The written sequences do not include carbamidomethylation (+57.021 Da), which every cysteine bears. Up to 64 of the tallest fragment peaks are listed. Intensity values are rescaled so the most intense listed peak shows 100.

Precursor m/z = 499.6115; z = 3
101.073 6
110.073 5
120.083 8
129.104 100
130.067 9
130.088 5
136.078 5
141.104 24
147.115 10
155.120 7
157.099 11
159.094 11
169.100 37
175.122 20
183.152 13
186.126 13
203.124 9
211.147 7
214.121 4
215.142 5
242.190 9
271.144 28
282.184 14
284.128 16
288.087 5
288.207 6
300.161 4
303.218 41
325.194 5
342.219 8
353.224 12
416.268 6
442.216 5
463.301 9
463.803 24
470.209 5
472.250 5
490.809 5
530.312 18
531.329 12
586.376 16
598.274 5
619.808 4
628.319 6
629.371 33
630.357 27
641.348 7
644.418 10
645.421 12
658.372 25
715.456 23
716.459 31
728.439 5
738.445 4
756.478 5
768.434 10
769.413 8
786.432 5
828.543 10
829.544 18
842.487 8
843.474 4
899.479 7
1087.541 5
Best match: IKPADWQQNQLR (probable)
Elemental formula: C66H105N21O19; Explained intensity: 16%; Cleavages seen: 8 of 11; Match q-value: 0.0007
Matched peaks: y(1) = 175.122, y(2) = 288.207, y(3) = 416.268, y(4) = 530.312, y(5) = 658.372, y(6) = 786.432, y(8) = 1087.541, y(10)(2+) = 628.319, b(2) = 242.190, y(5)-NH3 = 641.348, y(6)-NH3 = 769.413, y(10)-NH3(2+) = 619.808, immonium Q = 101.073, immonium W = 159.094
Likely interfering peptide: GVNVPNASIK, charge 2, m/z 499.79; its peaks: y(1) = 147.115, b(2) = 157.099, b(3) = 271.144, y(6) = 629.371, y(7) = 728.439, y(8) = 842.487

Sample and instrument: Conditions of this sample: material: bacterial cells; medium: meat simulation medium; time: exponential growth phase. Digest: trypsin. Setup: Q Exactive HF-X, HCD.